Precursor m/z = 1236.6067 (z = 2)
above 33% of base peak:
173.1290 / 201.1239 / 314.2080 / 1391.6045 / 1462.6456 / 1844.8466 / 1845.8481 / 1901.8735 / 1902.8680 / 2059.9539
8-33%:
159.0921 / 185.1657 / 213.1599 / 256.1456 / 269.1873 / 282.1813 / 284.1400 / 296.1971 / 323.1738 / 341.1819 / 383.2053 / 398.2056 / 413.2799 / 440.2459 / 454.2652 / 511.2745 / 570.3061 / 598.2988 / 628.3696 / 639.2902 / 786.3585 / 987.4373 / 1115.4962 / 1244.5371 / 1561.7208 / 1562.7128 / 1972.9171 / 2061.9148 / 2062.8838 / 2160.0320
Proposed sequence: SIIVSAGPWVAFEQSNFRGEMF
Estimated probability: 99%
Precursor error: +1.8 ppm | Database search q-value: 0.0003 | From protein: Beta-crystallin B1 (CRYBB1, P53674) | Location: 93-114 | Organism: Homo sapiens
Explained peaks: [(159.0921, "imm. W"), (173.1290, "a(2)"), (185.1657, "IV-CO internal"), (201.1239, "b(2)"), (213.1599, "IV internal"), (256.1456, "PW-CO internal"), (284.1400, "PW internal"), (296.1971, "b(3)-H2O"), (314.2080, "b(3)"), (413.2799, "b(4)"), (628.3696, "b(7)"), (639.2902, "y(5)"), (786.3585, "y(6)"), (987.4373, "y(8)"), (1115.4962, "y(9)"), (1244.5371, "y(10)"), (1391.6045, "y(11)"), (1462.6456, "y(12)"), (1561.7208, "y(13)"), (1562.7128, "y(13) isotope"), (1844.8466, "y(15)"), (1845.8481, "y(15) isotope"), (1901.8735, "y(16)"), (1902.8680, "y(16) isotope"), (1972.9171, "y(17)"), (2059.9539, "y(18)")]

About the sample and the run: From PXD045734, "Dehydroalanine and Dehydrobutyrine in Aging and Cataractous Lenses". The sample was taken from Homo sapiens. Experimental condition: material: lens fiber cells; extract: urea-insoluble fraction; lens region: inner nucleus. The peptides come from proteins digested with trypsin. Instrument and fragmentation method: Q Exactive, HCD.